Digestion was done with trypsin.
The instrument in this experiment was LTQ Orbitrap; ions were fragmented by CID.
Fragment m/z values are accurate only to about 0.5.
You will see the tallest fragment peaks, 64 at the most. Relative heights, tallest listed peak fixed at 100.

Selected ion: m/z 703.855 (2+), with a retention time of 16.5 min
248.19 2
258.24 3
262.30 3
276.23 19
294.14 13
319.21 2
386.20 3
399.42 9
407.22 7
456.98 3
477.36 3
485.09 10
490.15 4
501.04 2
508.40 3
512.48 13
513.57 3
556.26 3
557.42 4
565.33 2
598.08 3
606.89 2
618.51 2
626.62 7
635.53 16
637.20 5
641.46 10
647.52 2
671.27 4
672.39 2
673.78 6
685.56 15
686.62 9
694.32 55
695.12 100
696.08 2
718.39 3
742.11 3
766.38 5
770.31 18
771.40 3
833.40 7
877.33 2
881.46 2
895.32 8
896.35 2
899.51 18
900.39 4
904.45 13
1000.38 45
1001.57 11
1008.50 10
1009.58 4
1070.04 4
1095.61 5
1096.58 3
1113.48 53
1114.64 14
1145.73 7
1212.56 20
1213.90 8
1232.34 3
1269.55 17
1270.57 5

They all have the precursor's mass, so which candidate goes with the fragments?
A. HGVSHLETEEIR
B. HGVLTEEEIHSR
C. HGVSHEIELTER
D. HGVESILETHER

Which one? B, HGVLTEEEIHSR. Per candidate, the matched b and y ions number 10 for A, 24 for B, 10 for C and 9 for D.

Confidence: 99%
Peak annotations: 262.30 y2; 276.23 b3-H2O; 294.14 b3; 399.42 y3; 407.22 b4; 490.15 b5-H2O; 508.40 b5; 512.48 y4; 513.57 y4 iso1; 557.42 y9²⁺; 606.89 y10²⁺; 635.53 y11²⁺; 637.20 b6; 641.46 y5; 695.12 precursor-H2O²⁺; 766.38 b7; 770.31 y6; 771.40 y6 iso1; 877.33 b8-H2O; 881.46 y7-H2O; 895.32 b8; 896.35 b8 iso1; 899.51 y7; 900.39 y7 iso1; 1000.38 y8; 1001.57 y8 iso1; 1008.50 b9; 1009.58 b9 iso1; 1095.61 y9-H2O; 1113.48 y9; 1114.64 y9 iso1; 1145.73 b10; 1212.56 y10; 1269.55 y11; 1270.57 y11 iso1